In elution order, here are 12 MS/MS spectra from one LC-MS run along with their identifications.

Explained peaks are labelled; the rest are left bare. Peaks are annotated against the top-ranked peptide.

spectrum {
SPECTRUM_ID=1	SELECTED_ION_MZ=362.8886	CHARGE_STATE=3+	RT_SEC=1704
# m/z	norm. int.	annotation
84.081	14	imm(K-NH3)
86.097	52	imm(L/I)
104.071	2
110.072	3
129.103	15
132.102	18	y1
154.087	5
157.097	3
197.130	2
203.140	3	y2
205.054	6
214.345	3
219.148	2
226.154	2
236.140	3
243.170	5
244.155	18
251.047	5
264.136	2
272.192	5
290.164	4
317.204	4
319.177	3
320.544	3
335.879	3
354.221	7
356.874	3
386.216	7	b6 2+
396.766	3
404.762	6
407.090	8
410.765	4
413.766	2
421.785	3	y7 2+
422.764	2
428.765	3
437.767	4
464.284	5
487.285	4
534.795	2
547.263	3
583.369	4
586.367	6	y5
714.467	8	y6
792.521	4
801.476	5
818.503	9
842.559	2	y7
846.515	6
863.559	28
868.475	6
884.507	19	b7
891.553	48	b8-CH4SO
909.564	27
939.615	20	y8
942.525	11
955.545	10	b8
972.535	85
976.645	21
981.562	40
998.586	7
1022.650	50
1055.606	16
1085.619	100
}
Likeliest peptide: M(+15.99)PKKNRIAI (99%)
Modified residues: oxidation on M1; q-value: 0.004

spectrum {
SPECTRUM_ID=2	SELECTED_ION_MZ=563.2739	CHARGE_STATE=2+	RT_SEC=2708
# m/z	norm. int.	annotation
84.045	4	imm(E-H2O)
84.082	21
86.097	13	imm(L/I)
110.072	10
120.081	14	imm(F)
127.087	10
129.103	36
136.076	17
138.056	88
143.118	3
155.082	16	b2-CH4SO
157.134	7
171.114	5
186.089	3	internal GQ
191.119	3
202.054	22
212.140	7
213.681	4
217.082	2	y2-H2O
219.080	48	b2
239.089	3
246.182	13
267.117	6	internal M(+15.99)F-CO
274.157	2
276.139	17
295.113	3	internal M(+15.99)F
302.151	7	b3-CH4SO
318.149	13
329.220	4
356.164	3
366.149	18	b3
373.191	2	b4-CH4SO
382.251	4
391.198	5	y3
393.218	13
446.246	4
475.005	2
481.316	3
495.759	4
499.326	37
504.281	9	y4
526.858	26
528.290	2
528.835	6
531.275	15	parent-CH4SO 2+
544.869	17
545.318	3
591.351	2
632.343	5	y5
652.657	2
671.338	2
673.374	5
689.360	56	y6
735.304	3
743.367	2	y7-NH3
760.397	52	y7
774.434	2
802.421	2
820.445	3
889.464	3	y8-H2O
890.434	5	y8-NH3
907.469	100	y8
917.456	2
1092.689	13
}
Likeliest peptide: AM(+15.99)FAGQLRES (99%)
Modified residues: oxidation on M2; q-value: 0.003

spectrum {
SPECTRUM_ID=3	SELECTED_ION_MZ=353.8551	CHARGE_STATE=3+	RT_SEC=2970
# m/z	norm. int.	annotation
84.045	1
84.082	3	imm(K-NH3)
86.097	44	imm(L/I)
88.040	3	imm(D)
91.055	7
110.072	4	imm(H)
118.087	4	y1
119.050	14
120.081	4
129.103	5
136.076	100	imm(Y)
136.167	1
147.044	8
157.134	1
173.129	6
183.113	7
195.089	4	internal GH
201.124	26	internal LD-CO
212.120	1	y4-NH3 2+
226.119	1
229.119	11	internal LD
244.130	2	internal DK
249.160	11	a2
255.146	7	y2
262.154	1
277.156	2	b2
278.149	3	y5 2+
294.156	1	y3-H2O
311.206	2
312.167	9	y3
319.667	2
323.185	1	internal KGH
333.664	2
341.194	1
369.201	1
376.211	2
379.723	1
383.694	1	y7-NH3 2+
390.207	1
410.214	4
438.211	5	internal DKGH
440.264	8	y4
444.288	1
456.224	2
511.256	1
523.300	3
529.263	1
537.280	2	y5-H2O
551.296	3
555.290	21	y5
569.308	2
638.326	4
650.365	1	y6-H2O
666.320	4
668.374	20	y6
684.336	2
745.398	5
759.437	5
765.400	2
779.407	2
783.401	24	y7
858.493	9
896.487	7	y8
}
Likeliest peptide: YLDIDKGHV (99%)
Modified residues: none; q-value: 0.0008

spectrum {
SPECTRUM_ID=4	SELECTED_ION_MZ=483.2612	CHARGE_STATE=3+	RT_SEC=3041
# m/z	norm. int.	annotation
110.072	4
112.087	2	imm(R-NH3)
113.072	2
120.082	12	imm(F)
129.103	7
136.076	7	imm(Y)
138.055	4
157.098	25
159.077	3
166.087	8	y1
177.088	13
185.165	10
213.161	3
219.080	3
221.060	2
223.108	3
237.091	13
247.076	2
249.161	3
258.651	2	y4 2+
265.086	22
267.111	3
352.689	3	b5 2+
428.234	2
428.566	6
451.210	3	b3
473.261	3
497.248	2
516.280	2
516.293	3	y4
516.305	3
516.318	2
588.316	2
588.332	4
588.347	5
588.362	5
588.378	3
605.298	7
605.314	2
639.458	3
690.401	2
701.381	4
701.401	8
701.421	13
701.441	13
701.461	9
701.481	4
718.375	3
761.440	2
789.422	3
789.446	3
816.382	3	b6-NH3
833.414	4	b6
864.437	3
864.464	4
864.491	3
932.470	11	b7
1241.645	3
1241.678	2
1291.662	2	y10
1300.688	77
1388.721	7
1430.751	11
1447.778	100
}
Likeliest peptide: RYMPREVPPRF (90%)
Modified residues: none; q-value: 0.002

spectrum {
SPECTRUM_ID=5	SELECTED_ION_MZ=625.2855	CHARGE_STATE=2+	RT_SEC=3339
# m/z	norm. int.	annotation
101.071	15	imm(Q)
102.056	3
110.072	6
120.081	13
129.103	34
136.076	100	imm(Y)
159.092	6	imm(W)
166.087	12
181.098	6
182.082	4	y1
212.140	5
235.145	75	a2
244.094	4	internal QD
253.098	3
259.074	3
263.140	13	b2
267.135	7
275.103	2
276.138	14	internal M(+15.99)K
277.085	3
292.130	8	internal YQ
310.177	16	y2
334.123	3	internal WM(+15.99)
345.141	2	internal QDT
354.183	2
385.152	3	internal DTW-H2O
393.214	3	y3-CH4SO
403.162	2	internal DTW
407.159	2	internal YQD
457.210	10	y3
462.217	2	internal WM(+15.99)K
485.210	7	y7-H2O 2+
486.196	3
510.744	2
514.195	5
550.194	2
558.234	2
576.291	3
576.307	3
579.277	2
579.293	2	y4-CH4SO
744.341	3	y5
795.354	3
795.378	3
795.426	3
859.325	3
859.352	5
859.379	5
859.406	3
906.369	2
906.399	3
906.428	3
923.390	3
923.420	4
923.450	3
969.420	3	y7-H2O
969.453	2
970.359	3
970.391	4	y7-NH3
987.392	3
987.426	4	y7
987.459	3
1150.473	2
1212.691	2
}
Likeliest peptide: VYQDTWM(+15.99)KY (99%)
Modified residues: oxidation on M7; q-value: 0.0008

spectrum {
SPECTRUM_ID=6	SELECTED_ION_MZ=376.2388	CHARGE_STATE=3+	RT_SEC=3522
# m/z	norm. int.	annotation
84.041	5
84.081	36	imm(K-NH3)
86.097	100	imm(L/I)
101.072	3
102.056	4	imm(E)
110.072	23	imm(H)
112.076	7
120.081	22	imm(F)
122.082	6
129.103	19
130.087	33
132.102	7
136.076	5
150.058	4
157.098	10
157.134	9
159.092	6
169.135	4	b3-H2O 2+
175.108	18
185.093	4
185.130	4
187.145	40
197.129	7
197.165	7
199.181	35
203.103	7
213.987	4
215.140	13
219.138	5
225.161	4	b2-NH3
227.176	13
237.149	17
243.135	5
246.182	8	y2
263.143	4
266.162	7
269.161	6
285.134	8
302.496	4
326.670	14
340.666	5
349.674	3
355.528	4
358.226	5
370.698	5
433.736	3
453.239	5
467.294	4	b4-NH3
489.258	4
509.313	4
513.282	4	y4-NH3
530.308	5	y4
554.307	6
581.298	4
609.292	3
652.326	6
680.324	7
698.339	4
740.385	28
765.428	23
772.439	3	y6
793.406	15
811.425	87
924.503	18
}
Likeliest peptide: KILEIFHKV (90%)
Modified residues: none; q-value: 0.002

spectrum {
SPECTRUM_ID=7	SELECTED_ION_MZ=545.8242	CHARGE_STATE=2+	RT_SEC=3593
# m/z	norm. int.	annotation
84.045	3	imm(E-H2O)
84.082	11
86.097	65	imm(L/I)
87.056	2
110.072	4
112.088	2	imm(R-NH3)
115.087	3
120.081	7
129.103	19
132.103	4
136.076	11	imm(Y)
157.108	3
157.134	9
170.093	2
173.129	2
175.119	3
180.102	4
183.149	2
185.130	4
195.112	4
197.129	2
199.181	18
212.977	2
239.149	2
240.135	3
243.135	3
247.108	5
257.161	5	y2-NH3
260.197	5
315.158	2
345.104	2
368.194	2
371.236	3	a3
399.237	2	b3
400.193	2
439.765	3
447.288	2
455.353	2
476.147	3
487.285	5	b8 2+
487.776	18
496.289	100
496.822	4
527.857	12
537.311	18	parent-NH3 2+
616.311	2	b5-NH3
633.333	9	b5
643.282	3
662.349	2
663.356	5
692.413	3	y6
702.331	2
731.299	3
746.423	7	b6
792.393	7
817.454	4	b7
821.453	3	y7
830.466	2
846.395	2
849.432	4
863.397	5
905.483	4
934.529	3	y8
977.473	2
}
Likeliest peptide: RLEAYLARV (99%)
Modified residues: none; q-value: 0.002

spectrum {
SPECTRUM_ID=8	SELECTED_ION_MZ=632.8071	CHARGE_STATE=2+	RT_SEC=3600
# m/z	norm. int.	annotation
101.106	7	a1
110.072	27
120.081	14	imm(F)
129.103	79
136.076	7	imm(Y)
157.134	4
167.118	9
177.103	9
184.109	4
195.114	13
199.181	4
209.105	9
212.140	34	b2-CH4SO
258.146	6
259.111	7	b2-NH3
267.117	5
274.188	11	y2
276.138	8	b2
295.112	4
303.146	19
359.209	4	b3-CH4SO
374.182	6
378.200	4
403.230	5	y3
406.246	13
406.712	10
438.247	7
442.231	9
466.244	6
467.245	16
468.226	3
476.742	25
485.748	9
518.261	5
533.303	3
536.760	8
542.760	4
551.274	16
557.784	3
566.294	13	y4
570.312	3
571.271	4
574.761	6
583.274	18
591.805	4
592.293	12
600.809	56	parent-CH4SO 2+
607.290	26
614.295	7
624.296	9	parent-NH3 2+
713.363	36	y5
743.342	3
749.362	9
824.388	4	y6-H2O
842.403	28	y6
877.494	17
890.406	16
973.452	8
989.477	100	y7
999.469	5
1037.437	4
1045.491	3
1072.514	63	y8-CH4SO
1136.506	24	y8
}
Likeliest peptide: KM(+15.99)FEFYERV (99%)
Modified residues: oxidation on M2; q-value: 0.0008

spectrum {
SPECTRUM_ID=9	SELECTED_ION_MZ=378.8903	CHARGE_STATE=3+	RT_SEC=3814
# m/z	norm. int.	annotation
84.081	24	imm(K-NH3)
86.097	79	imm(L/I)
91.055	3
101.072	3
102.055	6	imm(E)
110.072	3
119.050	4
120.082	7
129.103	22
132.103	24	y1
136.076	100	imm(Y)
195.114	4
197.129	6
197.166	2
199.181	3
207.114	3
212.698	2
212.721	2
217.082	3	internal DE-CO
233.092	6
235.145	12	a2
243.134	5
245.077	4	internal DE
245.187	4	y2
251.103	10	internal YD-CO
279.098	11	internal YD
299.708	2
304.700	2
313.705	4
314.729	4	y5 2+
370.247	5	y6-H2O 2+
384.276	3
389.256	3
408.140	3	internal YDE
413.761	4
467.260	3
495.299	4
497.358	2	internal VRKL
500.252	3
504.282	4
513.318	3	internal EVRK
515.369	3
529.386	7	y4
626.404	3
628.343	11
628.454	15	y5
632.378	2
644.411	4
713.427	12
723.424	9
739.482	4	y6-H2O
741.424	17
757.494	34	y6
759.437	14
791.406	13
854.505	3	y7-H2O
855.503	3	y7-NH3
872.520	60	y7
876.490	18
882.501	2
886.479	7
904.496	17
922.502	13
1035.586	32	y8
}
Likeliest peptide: VYDEVRKLI (99%)
Modified residues: none; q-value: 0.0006

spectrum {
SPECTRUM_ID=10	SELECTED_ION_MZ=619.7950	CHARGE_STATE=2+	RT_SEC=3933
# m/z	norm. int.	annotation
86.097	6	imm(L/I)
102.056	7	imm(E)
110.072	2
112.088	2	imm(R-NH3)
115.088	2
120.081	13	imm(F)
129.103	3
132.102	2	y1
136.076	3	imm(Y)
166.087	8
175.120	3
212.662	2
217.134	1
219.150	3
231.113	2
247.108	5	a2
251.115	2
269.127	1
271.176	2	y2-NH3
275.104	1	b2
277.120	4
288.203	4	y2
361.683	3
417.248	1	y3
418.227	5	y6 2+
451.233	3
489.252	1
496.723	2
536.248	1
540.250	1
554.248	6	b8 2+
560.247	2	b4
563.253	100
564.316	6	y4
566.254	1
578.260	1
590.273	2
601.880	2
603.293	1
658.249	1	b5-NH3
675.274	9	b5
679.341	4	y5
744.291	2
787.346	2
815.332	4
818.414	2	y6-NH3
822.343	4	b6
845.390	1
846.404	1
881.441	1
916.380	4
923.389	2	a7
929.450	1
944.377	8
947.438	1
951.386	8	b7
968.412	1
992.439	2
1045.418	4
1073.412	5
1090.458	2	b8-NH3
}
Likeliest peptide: (-17.03)-QYERDFERI (99%)
Modified residues: cyclisation to pyroglutamate on the N-terminus; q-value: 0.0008

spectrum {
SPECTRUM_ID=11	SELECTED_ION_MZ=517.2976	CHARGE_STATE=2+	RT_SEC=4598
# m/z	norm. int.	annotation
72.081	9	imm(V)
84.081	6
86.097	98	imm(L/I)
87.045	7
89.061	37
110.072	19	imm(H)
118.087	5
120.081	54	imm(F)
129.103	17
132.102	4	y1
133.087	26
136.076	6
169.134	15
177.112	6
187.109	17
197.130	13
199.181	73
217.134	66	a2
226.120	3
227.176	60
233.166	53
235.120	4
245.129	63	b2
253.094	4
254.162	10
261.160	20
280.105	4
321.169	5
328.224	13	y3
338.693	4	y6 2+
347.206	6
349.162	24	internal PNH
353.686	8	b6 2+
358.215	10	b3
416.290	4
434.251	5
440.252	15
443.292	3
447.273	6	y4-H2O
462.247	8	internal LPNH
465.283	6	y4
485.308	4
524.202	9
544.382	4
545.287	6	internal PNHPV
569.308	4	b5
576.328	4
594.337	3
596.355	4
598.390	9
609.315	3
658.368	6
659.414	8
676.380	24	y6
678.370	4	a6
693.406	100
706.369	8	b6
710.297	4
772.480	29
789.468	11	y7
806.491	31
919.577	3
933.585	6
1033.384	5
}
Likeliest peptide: PFLPNHPVI (98%)
Modified residues: none; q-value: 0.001

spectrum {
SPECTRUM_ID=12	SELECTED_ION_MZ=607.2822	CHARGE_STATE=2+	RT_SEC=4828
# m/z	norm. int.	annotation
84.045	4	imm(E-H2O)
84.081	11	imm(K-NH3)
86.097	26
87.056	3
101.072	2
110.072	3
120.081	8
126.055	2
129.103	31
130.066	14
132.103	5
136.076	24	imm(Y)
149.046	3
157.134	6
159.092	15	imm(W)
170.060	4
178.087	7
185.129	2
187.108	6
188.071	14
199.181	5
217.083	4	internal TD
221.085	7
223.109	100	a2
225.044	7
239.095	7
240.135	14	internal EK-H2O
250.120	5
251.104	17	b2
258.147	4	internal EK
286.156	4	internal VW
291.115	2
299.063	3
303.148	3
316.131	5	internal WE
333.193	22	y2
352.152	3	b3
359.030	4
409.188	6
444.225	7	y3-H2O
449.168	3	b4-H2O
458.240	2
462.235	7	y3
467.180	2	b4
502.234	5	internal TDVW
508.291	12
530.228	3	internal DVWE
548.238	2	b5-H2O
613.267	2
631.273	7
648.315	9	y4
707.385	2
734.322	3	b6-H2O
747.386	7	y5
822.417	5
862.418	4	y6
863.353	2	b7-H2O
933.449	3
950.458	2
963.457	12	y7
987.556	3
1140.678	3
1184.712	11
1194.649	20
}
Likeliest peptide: SYTDVWEKW (99%)
Modified residues: none; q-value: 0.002

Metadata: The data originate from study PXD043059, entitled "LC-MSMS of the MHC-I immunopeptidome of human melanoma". Sample species: Homo sapiens. Sample details: extract: MHC class I immunoprecipitated peptides. Digestion enzyme: none used. Instrument used: orbitrap.